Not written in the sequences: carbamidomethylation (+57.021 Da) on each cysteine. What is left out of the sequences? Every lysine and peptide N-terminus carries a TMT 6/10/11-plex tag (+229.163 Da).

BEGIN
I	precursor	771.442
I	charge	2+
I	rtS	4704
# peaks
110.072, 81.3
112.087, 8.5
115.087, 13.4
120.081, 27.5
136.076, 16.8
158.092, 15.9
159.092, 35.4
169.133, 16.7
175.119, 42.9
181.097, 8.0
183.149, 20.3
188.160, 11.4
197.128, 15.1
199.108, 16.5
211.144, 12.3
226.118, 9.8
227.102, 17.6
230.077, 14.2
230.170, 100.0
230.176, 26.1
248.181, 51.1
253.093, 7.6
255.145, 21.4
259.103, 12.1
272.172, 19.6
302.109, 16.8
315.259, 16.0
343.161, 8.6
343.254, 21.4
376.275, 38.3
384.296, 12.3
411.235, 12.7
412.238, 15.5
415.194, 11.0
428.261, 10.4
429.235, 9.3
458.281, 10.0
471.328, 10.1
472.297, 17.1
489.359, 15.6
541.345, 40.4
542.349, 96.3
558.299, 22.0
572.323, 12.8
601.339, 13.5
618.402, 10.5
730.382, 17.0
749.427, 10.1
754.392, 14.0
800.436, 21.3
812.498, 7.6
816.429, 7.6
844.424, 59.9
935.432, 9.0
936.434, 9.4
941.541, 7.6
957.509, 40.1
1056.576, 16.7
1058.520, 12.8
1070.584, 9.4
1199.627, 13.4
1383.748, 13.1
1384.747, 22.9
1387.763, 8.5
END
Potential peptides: {"LQ[Deamidated]EENLVITPR": "99%"}
Elemental formula: C65[13C]4H117N16[15N]O22 | Theoretical neutral mass: 1540.8664 Da | Share of listed intensity explained: 34% | Bond coverage: 9 of 10 | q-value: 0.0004 | Precursor neutral mass: 1540.869 Da | Stretches of unproven order: I8-T9
Matched peaks:
175.119: y1
272.172: y2
812.498: y7
941.541: y8
1070.584: y9
1199.627: y10
343.254: b1
472.297: b2
601.339: b3
730.382: b4
844.424: b5
957.509: b6
1056.576: b7
158.092: y1-NH3
255.145: y2-NH3
315.259: a1
816.429: a5
112.087: immonium R-NH3
230.170: intact tag

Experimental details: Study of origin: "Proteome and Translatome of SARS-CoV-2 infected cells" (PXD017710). Sample from Homo sapiens. Recorded for this sample: run type: fraction series; material: cells; fraction: 2. The peptides come from proteins digested with trypsin. Data were collected with HCD fragmentation on Q Exactive HF.